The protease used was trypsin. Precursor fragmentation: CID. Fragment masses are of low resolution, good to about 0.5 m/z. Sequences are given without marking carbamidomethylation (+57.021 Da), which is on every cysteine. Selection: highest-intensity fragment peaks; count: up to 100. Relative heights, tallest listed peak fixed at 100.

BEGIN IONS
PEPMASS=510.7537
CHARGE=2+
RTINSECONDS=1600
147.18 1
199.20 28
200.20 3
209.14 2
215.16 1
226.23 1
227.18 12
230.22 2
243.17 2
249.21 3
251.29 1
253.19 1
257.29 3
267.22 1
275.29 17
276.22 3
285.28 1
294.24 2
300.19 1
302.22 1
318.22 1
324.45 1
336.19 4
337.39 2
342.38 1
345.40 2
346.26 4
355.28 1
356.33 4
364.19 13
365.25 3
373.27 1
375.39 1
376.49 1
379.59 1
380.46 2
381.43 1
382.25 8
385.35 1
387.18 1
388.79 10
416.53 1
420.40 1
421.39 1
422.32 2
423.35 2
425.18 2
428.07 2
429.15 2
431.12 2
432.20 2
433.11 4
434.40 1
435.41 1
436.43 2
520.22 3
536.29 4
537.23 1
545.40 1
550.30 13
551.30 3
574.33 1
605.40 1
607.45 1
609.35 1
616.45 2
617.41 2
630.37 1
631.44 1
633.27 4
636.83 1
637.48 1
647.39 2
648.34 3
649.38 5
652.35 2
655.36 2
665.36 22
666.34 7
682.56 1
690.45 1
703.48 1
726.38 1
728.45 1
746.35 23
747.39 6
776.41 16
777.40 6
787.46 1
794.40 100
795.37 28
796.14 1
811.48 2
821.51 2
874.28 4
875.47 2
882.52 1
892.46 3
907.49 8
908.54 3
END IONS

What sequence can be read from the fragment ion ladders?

Charge 2+ and m/z 510.7537 put the neutral mass of the precursor at 1019.493 Da.

y-ion series, C-terminus onward, starting at 19.018 (water plus a proton):
y2 275.29: +256.27 = maybe K/Q + K/Q
y4 550.30: +275.01 = perhaps C(+57.02) + D, or F + K/Q, or K/Q + M(+15.99) (order unknown)
y5 665.36: +115.06 = D
y6 794.40: +129.04 = E
y7 907.49: +113.09 = L/I
From the last y ion up to MH+: 113.01 = L/I

b series, N-terminal residue first, counted from a proton (1.007):
b2 227.18: +226.17 = perhaps E + P, or L/I + L/I (order unknown)
b3 356.33: +129.15 = E
b ion 746.35: +390.02 = a gap that this step does not resolve
Taking water and the last b ion from MH+ leaves 256.14 = maybe K/Q + K/Q

So far the sequence reads LLED{275.01}{256.27}, with masses in place of the unread parts. Mass does not tell L from I, so L stands for either.

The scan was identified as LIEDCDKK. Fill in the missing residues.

The gap of 275.01 is C[Carbamidomethyl]D, calculated 275.058.
The gap of 256.27 is KK, calculated 256.190.
The whole peptide comes to 1019.496 Da, against 1019.493 measured.

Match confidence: 99%
Marked peaks:
- y6, 794.40
- y6 isotope, 795.37
- a2, 199.20
- b6, 746.35
- y5, 665.36
- y2, 275.29
- y6-H2O, 776.41
- y4, 550.30
- b2, 227.18
- y6-H2O(2+), 388.79
- y7, 907.49
- y5 isotope, 666.34
- b6 isotope, 747.39
- b3, 356.33
- y4 isotope, 551.30
- y5-NH3, 648.34
- y7 isotope, 908.54
- y2-H2O, 257.29
- b2-H2O, 209.14
- y5-H2O, 647.39